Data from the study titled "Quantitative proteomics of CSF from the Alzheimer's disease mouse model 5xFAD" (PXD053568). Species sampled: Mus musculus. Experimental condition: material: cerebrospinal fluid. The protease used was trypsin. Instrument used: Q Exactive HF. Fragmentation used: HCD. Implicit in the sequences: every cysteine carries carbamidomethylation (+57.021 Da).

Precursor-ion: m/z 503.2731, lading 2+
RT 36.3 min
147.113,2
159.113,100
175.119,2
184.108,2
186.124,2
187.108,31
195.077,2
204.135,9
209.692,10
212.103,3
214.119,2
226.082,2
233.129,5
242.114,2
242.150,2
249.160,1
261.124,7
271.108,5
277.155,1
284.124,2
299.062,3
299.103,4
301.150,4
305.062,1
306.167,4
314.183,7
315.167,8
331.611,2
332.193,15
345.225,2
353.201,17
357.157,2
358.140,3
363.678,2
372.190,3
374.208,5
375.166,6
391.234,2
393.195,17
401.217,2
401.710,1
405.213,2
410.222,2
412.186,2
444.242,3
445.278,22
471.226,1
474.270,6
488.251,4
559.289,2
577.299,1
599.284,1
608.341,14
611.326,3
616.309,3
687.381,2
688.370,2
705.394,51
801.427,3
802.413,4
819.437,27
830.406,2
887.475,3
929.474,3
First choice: SVNPYLQGK (firm, 99%)
Modifications: none | Precursor mass error: +2.5 ppm | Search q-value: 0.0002 | Protein's organism: Mus musculus
Interpreted peaks:
147.113,2 y1
159.113,100 a2
175.119,2 unassigned
184.108,2 internal-NP-CO
186.124,2 y2-H2O
187.108,31 b2
195.077,2 unassigned
204.135,9 y2
209.692,10 unassigned
212.103,3 internal-NP
214.119,2 internal-VN
226.082,2 unassigned
233.129,5 internal-PY-CO
242.114,2 unassigned
242.150,2 internal-LQ
249.160,1 internal-YL-CO
261.124,7 internal-PY
271.108,5 unassigned
277.155,1 internal-YL
284.124,2 b3-NH3
299.062,3 unassigned
299.103,4 unassigned
301.150,4 b3
305.062,1 unassigned
306.167,4 unassigned
314.183,7 y3-H2O
315.167,8 y3-NH3
331.611,2 unassigned
332.193,15 y3
345.225,2 unassigned
353.201,17 y6^2
357.157,2 unassigned
358.140,3 unassigned
363.678,2 unassigned
372.190,3 unassigned
374.208,5 internal-PYL
375.166,6 internal-NPY
391.234,2 unassigned
393.195,17 unassigned
401.217,2 unassigned
401.710,1 y7-NH3^2
405.213,2 internal-YLQ
410.222,2 y7^2
412.186,2 unassigned
444.242,3 unassigned
445.278,22 y4
471.226,1 unassigned
474.270,6 unassigned
488.251,4 internal-NPYL
559.289,2 internal-PYLQG
577.299,1 unassigned
599.284,1 unassigned
608.341,14 y5
611.326,3 unassigned
616.309,3 unassigned
687.381,2 unassigned
688.370,2 y6-NH3
705.394,51 y6
801.427,3 unassigned
802.413,4 b7
819.437,27 y7
830.406,2 unassigned
887.475,3 unassigned
929.474,3 unassigned